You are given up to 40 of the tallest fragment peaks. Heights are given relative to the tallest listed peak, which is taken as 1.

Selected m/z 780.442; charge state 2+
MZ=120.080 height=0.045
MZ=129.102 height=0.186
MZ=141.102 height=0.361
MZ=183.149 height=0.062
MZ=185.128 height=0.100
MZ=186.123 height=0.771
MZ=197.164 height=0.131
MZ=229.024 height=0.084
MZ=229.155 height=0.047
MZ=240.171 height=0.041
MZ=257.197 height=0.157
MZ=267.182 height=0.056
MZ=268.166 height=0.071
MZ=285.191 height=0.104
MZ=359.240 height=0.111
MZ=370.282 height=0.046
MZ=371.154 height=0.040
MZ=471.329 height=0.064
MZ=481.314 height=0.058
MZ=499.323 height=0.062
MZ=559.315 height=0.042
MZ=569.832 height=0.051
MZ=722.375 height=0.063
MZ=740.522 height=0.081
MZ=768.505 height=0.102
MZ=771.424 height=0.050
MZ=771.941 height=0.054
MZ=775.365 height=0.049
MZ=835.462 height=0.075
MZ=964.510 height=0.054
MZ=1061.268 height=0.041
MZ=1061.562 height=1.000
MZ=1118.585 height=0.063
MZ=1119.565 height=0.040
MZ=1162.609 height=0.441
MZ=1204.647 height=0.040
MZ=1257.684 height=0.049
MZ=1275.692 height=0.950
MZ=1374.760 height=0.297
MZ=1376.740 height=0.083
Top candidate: [Carbamidomethyl]-KVLTPELYAELRA
Confidence in the match: low
Alternatives: K[Carbamidomethyl]VLTPELYAELRA [very low]
Localization is not certain.
Species: Homo sapiens
Annotation under the best match: b1 at 186.123; a2 at 257.197; b2-H2O at 267.182; b2-NH3 at 268.166; b2 at 285.191; y3 at 359.240; a3 at 370.282; a4 at 471.329; b4-H2O at 481.314; b4 at 499.323; y5 at 559.315; y6 at 722.375; y7 at 835.462; y8 at 964.510; y9 at 1061.562; y10 at 1162.609; y11-H2O at 1257.684; y11 at 1275.692; y12 at 1374.760

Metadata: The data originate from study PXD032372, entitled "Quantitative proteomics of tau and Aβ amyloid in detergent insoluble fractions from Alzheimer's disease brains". The sample was sourced from Homo sapiens. The proteins underwent Lys-N digestion. The instrument in this experiment was Orbitrap Eclipse; ions were fragmented by HCD.